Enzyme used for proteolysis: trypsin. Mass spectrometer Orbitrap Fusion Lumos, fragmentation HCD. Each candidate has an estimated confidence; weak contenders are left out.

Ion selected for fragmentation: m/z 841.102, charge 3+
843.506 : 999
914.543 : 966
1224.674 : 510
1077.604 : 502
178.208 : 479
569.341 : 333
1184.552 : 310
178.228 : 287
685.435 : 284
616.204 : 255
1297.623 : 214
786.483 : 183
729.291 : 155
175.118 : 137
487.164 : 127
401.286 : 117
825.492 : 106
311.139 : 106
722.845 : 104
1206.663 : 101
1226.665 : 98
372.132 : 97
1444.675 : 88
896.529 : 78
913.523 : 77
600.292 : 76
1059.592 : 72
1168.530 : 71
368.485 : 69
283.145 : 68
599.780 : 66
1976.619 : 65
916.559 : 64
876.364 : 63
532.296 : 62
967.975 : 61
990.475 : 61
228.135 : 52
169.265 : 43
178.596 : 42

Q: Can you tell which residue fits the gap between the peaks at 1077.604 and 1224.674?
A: That is a gap of 147.070, so it matches phenylalanine (F) (residue mass 147.068).

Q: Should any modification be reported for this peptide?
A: Yes, it carries a diglycine remnant of ubiquitin on K1 and carbamidomethylation on C7.

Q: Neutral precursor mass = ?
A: The neutral mass is 2520.284 Da, from (m/z − 1.00728) × 3.

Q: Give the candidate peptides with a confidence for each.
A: K(gg)VQVPNC(cam)DEIFYAGTGNLLLR - high, 99%

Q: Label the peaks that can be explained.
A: y1 175.118 | internal VQ 228.135 | internal FY-CO 283.145 | internal FY 311.139 | internal PNC(cam) 372.132 | y3 401.286 | internal PNC(cam)D 487.164 | b4 569.341 | internal PNC(cam)DE 616.204 | y6 685.435 | b11++ 722.845 | internal PNC(cam)DEI 729.291 | y7 786.483 | y8-H2O 825.492 | y8 843.506 | y9-H2O 896.529 | y9 914.543 | y17-H2O++ 967.975 | y10-H2O 1059.592 | y10 1077.604 | b9 1184.552 | y11-H2O 1206.663 | y11 1224.674 | b10 1297.623 | b11 1444.675

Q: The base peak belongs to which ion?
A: m/z 843.506 is y8: the last 8 residues (GTGNLLLR), charge 1+.